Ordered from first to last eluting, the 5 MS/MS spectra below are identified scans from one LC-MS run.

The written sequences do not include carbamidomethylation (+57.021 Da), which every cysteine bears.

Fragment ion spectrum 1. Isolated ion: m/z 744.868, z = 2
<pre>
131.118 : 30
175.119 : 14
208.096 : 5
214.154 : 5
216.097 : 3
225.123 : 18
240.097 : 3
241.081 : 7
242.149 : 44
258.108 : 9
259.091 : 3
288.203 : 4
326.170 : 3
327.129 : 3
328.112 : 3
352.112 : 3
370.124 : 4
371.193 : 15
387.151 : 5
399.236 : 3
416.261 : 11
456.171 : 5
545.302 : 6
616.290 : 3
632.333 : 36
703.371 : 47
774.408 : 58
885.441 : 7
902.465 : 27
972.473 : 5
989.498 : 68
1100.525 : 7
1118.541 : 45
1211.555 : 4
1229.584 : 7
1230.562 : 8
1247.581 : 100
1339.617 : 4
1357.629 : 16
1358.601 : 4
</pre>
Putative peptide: LQEESQAASEQLR
Chance of being right: 99%
Other candidates: none
Chemical formula: C60H101N19O25 | Cleavages seen: 11 of 12
Labelled peaks: 175.119 -> y1 | 214.154 -> a2 | 216.097 -> int. SQ | 225.123 -> b2-NH3 | 240.097 -> int. QE-H2O | 241.081 -> int. EE-H2O | 242.149 -> b2 | 258.108 -> int. QE | 259.091 -> int. EE | 288.203 -> y2 | 371.193 -> b3 | 387.151 -> int. QEE | 399.236 -> y3-NH3 | 416.261 -> y3 | 545.302 -> y4 | 632.333 -> y5 | 703.371 -> y6 | 774.408 -> y7 | 885.441 -> y8-NH3 | 902.465 -> y8 | 972.473 -> y9-NH3 | 989.498 -> y9 | 1100.525 -> y10-H2O | 1118.541 -> y10 | 1230.562 -> y11-NH3 | 1247.581 -> y11 | 1357.629 -> y12-H2O

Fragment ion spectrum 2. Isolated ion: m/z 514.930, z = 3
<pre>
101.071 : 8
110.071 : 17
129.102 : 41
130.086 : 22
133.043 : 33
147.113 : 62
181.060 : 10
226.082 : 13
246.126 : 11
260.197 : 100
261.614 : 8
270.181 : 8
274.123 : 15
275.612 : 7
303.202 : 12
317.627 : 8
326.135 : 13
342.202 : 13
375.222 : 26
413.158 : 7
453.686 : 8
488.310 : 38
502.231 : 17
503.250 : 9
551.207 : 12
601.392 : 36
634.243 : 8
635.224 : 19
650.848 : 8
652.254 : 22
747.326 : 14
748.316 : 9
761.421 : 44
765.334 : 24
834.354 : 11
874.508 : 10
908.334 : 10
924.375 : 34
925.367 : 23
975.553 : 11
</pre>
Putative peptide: QNGMHTLCLLDIK
Chance of being right: 99%
Other candidates: none
Chemical formula: C65H111N19O20S2 | Cleavages seen: 9 of 12
Labelled peaks: 101.071 -> a1 | 110.071 -> imm(H) | 129.102 -> y1-H2O | 130.086 -> y1-NH3 | 133.043 -> imm(C(cam)) | 147.113 -> y1 | 226.082 -> b2-NH3 | 246.126 -> int. LC-CO | 260.197 -> y2 | 274.123 -> int. LC | 275.612 -> b5-H2O++ | 326.135 -> b6-H2O++ | 342.202 -> int. LLD | 375.222 -> y3 | 413.158 -> b4-H2O | 488.310 -> y4 | 502.231 -> int. CLLD | 551.207 -> b5-NH3 | 601.392 -> y5 | 650.848 -> y11++ | 652.254 -> b6-NH3 | 761.421 -> y6 | 765.334 -> b7-NH3 | 874.508 -> y7 | 924.375 -> b8-H2O | 925.367 -> b8-NH3 | 975.553 -> y8

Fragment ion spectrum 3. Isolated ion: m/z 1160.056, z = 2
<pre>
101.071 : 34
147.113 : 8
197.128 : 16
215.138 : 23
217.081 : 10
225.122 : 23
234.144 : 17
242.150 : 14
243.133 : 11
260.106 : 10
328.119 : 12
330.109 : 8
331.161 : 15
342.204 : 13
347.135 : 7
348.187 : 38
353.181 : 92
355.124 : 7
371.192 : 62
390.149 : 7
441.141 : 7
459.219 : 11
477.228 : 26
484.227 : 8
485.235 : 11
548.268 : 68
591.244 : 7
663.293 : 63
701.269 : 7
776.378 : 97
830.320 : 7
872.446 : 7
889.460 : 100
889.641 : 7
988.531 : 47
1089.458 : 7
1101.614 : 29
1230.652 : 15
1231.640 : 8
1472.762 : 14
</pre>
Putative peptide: ELQMSEENQELVILDAENSK
Chance of being right: 99%
Other candidates: none
Chemical formula: C96H159N25O39S | Cleavages seen: 14 of 19
Labelled peaks: 101.071 -> imm(Q) | 147.113 -> y1 | 215.138 -> a2 | 217.081 -> int. SE | 225.122 -> b2-H2O | 234.144 -> y2 | 242.150 -> int. LQ | 243.133 -> b2 | 260.106 -> int. QM | 331.161 -> y3-NH3 | 342.204 -> int. ELV | 348.187 -> y3 | 353.181 -> b3-H2O | 371.192 -> b3 | 459.219 -> y4-H2O | 477.228 -> y4 | 485.235 -> int. NQEL | 548.268 -> y5 | 663.293 -> y6 | 776.378 -> y7 | 830.320 -> b7-NH3 | 889.460 -> y8 | 988.531 -> y9 | 1089.458 -> b9 | 1101.614 -> y10 | 1230.652 -> y11 | 1472.762 -> y13

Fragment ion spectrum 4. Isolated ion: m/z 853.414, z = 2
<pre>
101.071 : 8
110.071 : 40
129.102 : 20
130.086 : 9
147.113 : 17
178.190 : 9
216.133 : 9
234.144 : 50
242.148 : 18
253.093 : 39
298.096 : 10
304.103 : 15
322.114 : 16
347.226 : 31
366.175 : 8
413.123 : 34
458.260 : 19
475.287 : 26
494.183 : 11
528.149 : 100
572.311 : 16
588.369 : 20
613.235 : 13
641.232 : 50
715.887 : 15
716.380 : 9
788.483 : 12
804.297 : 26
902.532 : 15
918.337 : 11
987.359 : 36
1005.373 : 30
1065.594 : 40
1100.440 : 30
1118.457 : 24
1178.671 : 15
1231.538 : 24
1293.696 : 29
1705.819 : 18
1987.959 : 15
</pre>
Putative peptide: DCHDIYNSLLQLSK
Chance of being right: 99%
Other candidates: none
Chemical formula: C73H116N20O25S | Cleavages seen: 12 of 13
Labelled peaks: 101.071 -> imm(Q) | 110.071 -> imm(H) | 129.102 -> y1-H2O | 130.086 -> y1-NH3 | 147.113 -> y1 | 216.133 -> y2-H2O | 234.144 -> y2 | 242.148 -> int. LQ | 253.093 -> int. HD | 298.096 -> int. CH | 347.226 -> y3 | 366.175 -> int. HDI | 413.123 -> b3 | 458.260 -> y4-NH3 | 475.287 -> y4 | 494.183 -> b8-H2O++ | 528.149 -> b4 | 588.369 -> y5 | 613.235 -> a5 | 641.232 -> b5 | 715.887 -> y12++ | 788.483 -> y7 | 804.297 -> b6 | 902.532 -> y8 | 918.337 -> b7 | 987.359 -> b8-H2O | 1005.373 -> b8 | 1065.594 -> y9 | 1100.440 -> b9-H2O | 1118.457 -> b9 | 1178.671 -> y10 | 1231.538 -> b10 | 1293.696 -> y11 | 1705.819 -> precursor

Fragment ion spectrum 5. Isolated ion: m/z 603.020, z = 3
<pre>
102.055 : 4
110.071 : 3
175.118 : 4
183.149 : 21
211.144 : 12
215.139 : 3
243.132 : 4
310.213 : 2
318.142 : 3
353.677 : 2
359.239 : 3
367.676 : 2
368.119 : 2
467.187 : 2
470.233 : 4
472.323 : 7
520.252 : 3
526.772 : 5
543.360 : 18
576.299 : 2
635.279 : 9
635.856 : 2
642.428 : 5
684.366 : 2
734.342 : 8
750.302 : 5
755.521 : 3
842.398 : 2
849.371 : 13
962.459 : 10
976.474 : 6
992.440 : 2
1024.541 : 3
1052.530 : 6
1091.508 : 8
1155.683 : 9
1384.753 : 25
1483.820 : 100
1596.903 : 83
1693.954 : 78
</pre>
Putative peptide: LPIVNDRDELVAIIAR
Chance of being right: 99%
Other candidates: none
Chemical formula: C80H139N23O24 | Cleavages seen: 12 of 15
Labelled peaks: 102.055 -> imm(E) | 175.118 -> y1 | 183.149 -> a2 | 211.144 -> b2 | 215.139 -> int. EL-CO | 243.132 -> int. EL | 310.213 -> int. PIV | 359.239 -> y3 | 472.323 -> y4 | 526.772 -> b9++ | 543.360 -> y5 | 635.856 -> y11++ | 642.428 -> y6 | 684.366 -> y12-NH3++ | 1024.541 -> a9 | 1052.530 -> b9 | 1155.683 -> y10 | 1384.753 -> y12 | 1483.820 -> y13 | 1596.903 -> y14 | 1693.954 -> y15

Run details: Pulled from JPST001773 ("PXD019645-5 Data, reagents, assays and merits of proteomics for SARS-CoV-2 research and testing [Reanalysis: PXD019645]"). Digestion enzyme: trypsin. The mass spectrometer used for acquisition was Orbitrap Fusion Lumos.